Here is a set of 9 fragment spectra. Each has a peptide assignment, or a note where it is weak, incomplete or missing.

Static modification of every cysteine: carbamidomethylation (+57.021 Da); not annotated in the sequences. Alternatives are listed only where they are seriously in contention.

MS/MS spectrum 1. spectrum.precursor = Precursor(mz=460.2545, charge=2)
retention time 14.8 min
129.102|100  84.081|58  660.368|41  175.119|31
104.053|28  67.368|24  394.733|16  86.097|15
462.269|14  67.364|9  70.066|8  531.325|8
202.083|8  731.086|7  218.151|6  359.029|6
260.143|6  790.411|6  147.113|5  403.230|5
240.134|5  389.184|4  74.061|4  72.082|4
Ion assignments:
* 72.08 = V immonium
* 84.08 = K-NH3 immonium
* 104.05 = M immonium
* 175.12 = y1
* 260.14 = b2
* 389.18 = b3
* 394.73 = y6++
* 403.23 = y3
* 531.33 = y4
* 660.37 = y5
Potential peptides:
1. MKEKVER (prob. 90%)
2. KMEERVK (prob. 5%)
More than one sequence is compatible with the scan.
Molecular formula: C38H70N12O12S | Precursor mass error: -1.3 ppm | Precursor neutral mass: 918.494 Da

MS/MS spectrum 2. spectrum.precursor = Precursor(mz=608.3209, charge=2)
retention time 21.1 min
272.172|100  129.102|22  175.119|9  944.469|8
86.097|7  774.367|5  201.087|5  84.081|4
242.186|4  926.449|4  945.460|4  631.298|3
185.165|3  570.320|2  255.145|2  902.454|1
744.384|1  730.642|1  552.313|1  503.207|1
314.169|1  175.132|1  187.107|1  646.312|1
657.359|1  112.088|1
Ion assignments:
* 84.08 = K-NH3 immonium
* 86.10 = L/I immonium
* 112.09 = R-NH3 immonium
* 175.12 = y1
* 201.09 = b2
* 242.19 = internal LK
* 255.15 = y2-NH3
* 272.17 = y2
* 314.17 = b3
* 552.31 = b5-H2O
* 570.32 = b5
* 646.31 = y6
* 657.36 = b6
* 774.37 = y7
* 902.45 = y8
* 926.45 = b9-H2O
* 944.47 = b9
Potential peptides:
1. EALKQSATDPR (prob. 99%)
Molecular formula: C50H86N16O19 | Precursor mass error: +1.4 ppm | Precursor neutral mass: 1214.627 Da

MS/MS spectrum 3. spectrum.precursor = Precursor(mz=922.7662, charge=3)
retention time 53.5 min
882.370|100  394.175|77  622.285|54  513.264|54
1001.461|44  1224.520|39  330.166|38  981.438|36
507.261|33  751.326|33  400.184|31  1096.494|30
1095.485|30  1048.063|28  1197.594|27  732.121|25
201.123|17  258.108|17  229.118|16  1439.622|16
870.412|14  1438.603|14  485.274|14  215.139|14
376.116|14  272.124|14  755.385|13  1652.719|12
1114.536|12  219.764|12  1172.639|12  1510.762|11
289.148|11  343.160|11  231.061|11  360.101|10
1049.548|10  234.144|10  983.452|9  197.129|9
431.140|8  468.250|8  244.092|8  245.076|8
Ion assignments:
* 197.13 = internal IT-H2O
* 201.12 = internal ID-CO
* 215.14 = internal IT
* 229.12 = internal ID
* 234.14 = y2
* 244.09 = internal EN
* 245.08 = internal ED
* 258.11 = internal EQ
* 272.12 = b3
* 330.17 = internal TID
* 343.16 = internal VEN
* 376.12 = internal EDM
* 394.18 = y3
* 400.18 = b4
* 485.27 = a5
* 507.26 = y4
* 513.26 = b5
* 622.29 = y5
* 751.33 = y6
* 755.39 = b7
* 870.41 = b8
* 882.37 = y7
* 981.44 = y8
* 983.45 = b9-H2O
* 1001.46 = b9
* 1095.49 = y9
* 1096.49 = y9 13C
* 1114.54 = b10
* 1197.59 = b11-H2O
* 1224.52 = y10
* 1438.60 = y12
* 1652.72 = y14
Potential peptides:
1. AAEQILEDMITIDVENVMEDICSK (prob. 99%)
Molecular formula: C115H192N28O44S3 | Precursor mass error: -1.5 ppm | Precursor neutral mass: 2765.277 Da

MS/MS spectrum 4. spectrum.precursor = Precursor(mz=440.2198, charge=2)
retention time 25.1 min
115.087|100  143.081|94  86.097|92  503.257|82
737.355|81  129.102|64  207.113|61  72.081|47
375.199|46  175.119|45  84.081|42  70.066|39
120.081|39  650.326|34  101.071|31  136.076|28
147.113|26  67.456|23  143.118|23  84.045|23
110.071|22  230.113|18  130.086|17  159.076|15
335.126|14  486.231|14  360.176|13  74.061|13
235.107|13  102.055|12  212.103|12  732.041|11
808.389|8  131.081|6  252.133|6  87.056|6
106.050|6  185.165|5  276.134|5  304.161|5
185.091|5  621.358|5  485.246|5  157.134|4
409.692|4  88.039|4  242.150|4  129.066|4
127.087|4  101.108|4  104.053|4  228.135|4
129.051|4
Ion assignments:
* 84.05 = E-H2O immonium
* 101.07 = Q immonium
* 102.06 = E immonium
* 115.09 = a2
* 120.08 = F immonium
* 131.08 = internal AS-CO
* 143.08 = b2
* 159.08 = internal AS
* 175.12 = y1
* 207.11 = internal SF-CO
* 212.10 = b3-H2O
* 230.11 = b3
* 235.11 = internal SF
* 252.13 = y4++
* 276.13 = internal FQ
* 304.16 = y2
* 360.18 = y6-H2O++
* 375.20 = y3
* 485.25 = y4-H2O
* 486.23 = y4-NH3
* 503.26 = y4
* 650.33 = y5
* 737.36 = y6
* 808.39 = y7
Potential peptides:
1. AASFQAER (prob. 99%)
Molecular formula: C37H58N12O13 | Precursor mass error: +0.5 ppm | Precursor neutral mass: 878.425 Da

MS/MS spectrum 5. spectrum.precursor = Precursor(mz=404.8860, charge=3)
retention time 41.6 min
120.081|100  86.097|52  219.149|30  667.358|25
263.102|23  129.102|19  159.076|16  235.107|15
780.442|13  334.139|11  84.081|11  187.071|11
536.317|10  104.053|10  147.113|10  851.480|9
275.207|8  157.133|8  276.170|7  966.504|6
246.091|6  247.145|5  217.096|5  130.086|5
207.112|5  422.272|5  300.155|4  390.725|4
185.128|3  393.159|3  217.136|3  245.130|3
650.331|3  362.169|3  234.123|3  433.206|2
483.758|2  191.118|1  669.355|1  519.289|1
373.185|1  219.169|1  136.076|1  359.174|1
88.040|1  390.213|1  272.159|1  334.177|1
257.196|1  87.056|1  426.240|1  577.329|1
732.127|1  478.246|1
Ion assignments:
* 84.08 = K-NH3 immonium
* 86.10 = L/I immonium
* 87.06 = N immonium
* 88.04 = D immonium
* 104.05 = M immonium
* 120.08 = F immonium
* 129.10 = y1-H2O
* 130.09 = y1-NH3
* 147.11 = y1
* 157.13 = internal AI-CO
* 159.08 = internal DA-CO
* 185.13 = internal AI
* 187.07 = internal DA
* 217.14 = internal IM-CO
* 219.15 = a2
* 235.11 = internal FD-CO
* 245.13 = internal IM
* 246.09 = internal MN
* 247.15 = b2
* 257.20 = y2-H2O
* 263.10 = internal FD
* 275.21 = y2
* 276.17 = internal FK
* 300.16 = internal DAI
* 334.14 = internal FDA
* 359.17 = internal IMN
* 362.17 = b3
* 390.21 = internal NFK
* 390.73 = y6++
* 393.16 = internal MNF
* 422.27 = y3
* 426.24 = y7++
* 433.21 = b4
* 483.76 = y8++
* 519.29 = y4-NH3
* 536.32 = y4
* 650.33 = y5-NH3
* 667.36 = y5
* 780.44 = y6
* 851.48 = y7
* 966.50 = y8
Potential peptides:
1. VFDAIMNFKK (prob. 99%)
Molecular formula: C57H89N13O14S | Precursor mass error: -0.9 ppm | Precursor neutral mass: 1211.636 Da

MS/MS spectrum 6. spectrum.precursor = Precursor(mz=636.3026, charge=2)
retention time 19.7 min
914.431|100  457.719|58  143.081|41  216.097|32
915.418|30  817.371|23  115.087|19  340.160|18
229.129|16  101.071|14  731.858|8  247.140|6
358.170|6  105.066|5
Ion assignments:
* 101.07 = Q immonium
* 115.09 = a2
* 143.08 = b2
* 216.10 = internal SQ
* 340.16 = b4-H2O
* 358.17 = b4
* 457.72 = y9++
* 817.37 = y8
* 914.43 = y9
Potential peptides:
1. AASQPPNSSEAGR (prob. 90%)
Molecular formula: C50H82N18O21 | Precursor mass error: +0.4 ppm | Precursor neutral mass: 1270.591 Da

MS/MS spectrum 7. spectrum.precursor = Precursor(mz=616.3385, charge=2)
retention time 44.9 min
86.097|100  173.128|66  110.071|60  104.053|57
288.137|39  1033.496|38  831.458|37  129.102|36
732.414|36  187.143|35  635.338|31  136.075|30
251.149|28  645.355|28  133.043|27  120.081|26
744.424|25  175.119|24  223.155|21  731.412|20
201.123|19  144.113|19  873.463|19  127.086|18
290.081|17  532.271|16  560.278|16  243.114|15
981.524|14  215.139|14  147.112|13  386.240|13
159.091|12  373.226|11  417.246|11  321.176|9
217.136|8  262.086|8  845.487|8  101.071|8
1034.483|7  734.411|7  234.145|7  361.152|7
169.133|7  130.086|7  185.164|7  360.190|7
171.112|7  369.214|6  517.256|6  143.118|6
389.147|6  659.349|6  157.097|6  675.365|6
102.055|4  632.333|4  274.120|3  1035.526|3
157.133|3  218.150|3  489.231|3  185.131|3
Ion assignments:
* 86.10 = L/I immonium
* 110.07 = H immonium
* 120.08 = F immonium
* 129.10 = y1-H2O
* 130.09 = y1-NH3
* 147.11 = y1
* 223.16 = a2
* 234.15 = y2
* 251.15 = b2
* 321.18 = y3
* 981.52 = y9
Potential peptides:
1. HLDALTLFSSK (prob. 65%)
Precursor neutral mass: 1230.662 Da

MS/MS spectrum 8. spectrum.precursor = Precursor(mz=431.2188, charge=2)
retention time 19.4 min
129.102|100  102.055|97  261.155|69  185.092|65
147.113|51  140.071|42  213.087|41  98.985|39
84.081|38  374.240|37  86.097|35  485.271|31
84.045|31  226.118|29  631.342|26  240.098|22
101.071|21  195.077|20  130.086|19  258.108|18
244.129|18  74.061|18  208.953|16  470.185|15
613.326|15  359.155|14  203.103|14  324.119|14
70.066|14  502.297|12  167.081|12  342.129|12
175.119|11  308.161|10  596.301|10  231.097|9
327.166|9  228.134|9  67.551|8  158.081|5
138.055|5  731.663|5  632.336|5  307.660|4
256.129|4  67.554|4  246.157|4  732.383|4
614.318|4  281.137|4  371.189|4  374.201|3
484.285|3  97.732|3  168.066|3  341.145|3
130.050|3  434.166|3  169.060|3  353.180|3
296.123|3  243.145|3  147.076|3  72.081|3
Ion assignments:
* 74.06 = T immonium
* 84.05 = E-H2O immonium
* 84.08 = K-NH3 immonium
* 86.10 = L/I immonium
* 101.07 = Q immonium
* 102.06 = a1
* 129.10 = y1-H2O
* 130.09 = y1-NH3
* 147.11 = y1
* 203.10 = a2
* 213.09 = b2-H2O
* 228.13 = internal LN
* 231.10 = b2
* 240.10 = internal EQ-H2O
* 243.15 = y2-H2O
* 244.13 = y2-NH3
* 258.11 = internal EQ
* 261.16 = y2
* 307.66 = y5-NH3++
* 341.15 = internal TEQ-H2O
* 342.13 = b3-H2O
* 359.16 = internal TEQ
* 374.24 = y3
* 470.19 = b4-H2O
* 484.29 = y4-H2O
* 485.27 = y4-NH3
* 502.30 = y4
* 613.33 = y5-H2O
* 614.32 = y5-NH3
* 631.34 = y5
* 732.38 = y6
Potential peptides:
1. ETEQLNK (prob. 50%)
2. ETEQINK (prob. 50%)
Mass alone cannot separate the I and L versions.
Precursor neutral mass: 860.423 Da

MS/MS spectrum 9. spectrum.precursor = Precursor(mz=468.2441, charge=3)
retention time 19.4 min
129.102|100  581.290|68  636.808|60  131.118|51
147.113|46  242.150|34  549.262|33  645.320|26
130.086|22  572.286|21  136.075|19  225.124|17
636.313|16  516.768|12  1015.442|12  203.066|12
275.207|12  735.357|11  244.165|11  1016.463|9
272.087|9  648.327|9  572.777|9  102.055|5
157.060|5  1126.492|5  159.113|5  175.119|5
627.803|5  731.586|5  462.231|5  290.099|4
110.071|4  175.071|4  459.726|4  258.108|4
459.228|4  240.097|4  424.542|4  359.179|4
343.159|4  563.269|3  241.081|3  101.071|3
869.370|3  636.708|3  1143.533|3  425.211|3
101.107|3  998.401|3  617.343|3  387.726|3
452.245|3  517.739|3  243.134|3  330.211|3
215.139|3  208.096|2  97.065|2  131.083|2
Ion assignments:
* 101.07 = Q immonium
* 101.11 = K immonium
* 102.06 = E immonium
* 129.10 = y1-H2O
* 130.09 = y1-NH3
* 147.11 = y1
* 225.12 = b2-NH3
* 240.10 = internal QE-H2O
* 242.15 = b2
* 258.11 = internal QE
* 275.21 = y2
* 330.21 = y5++
* 387.73 = y6++
* 452.25 = y7++
* 516.77 = y8++
* 572.29 = y9-H2O++
* 572.78 = y9-NH3++
* 581.29 = y9++
* 636.31 = y10-H2O++
* 636.81 = y10-NH3++
* 645.32 = y10++
Potential peptides:
1. LQEEEDREVKK (prob. 99%)
Molecular formula: C58H99N17O23 | Precursor mass error: +0.4 ppm | Precursor neutral mass: 1401.710 Da

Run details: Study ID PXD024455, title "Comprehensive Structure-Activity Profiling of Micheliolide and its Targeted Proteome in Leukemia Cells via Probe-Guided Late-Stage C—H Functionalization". Taxonomy: Homo sapiens. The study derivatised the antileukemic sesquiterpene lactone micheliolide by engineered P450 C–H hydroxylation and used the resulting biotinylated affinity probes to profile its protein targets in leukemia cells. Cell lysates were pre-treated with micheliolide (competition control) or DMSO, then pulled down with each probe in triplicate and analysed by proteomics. Conditions of this sample: strain: M9-ENL1; material: cell lysate; extract: neutravidin pull-down with biotinylated micheliolide probe. Cleavage enzyme: trypsin. MS2 spectra: HCD, acquired on Q Exactive Plus.